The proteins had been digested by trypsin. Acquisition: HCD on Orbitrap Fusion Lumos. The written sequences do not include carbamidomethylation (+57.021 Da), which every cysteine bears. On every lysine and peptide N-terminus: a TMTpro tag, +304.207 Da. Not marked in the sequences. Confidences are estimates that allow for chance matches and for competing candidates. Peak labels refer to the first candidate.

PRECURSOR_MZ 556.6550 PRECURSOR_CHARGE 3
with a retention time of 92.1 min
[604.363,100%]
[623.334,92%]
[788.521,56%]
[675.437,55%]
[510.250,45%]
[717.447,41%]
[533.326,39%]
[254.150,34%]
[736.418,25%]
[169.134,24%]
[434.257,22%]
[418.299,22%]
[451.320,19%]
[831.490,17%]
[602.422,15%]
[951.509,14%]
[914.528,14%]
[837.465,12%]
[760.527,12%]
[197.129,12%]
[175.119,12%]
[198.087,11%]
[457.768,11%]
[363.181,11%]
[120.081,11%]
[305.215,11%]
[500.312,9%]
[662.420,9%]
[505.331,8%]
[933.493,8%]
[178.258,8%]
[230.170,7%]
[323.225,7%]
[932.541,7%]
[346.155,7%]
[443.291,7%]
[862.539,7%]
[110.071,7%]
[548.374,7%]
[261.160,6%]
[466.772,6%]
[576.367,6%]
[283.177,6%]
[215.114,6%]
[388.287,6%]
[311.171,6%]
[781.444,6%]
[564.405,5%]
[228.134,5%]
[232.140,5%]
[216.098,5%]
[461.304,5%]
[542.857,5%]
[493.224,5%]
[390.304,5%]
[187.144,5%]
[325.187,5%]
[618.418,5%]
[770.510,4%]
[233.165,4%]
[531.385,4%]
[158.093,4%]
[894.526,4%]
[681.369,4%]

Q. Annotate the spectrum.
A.
* 175.119 = y1
* 232.140 = y2
* 363.181 = y3
* 510.250 = y4
* 623.334 = y5
* 736.418 = y6
* 837.465 = y7
* 951.509 = y8
* 434.257 = b1
* 533.326 = b2
* 604.363 = b3
* 717.447 = b4
* 831.490 = b5
* 932.541 = b6
* 158.093 = y1-NH3
* 215.114 = y2-NH3
* 346.155 = y3-NH3
* 493.224 = y4-NH3
* 933.493 = y8-H2O
* 914.528 = b6-H2O
* 505.331 = a2
* 576.367 = a3
* 198.087 = NT-H2O internal
* 216.098 = NT internal
* 228.134 = LN internal
* 233.165 = IF-CO internal
* 261.160 = IF internal
* 120.081 = imm. F
* 305.215 = cleaved tag

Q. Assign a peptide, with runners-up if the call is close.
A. EVALNTIIFMGR - 99%

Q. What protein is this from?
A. Antithrombin-III (Serpinc1, P32261), residues 447 to 458 (not unique: other genes encoding it, 1).

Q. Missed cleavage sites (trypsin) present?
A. None were missed.